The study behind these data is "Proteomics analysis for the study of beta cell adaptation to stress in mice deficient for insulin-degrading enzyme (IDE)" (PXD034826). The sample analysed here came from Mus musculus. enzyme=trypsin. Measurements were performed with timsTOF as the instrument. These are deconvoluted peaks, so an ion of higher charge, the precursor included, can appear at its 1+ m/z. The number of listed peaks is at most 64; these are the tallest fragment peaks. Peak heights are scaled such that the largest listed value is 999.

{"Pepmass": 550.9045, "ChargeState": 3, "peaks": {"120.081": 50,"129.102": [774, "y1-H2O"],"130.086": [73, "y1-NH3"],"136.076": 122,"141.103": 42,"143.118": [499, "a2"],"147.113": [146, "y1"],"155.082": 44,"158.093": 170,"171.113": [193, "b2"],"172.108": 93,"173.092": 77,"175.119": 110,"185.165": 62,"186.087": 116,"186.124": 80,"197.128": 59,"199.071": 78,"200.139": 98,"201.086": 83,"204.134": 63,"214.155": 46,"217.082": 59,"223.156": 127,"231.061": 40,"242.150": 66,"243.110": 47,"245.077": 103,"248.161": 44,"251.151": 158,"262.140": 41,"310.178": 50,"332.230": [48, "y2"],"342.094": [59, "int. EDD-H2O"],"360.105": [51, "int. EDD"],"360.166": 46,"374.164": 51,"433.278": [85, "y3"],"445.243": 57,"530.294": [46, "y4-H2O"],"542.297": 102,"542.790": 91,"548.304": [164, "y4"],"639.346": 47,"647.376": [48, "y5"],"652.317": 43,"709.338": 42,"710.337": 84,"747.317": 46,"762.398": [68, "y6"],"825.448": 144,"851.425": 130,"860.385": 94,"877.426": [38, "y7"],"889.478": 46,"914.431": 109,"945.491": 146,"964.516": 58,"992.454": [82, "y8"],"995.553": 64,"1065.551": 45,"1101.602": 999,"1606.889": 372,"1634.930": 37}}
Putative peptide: VAEDDEDDDVDTK[Carbamidomethyl]K
Certainty: 75%
Alternative assignments: none of these - 25%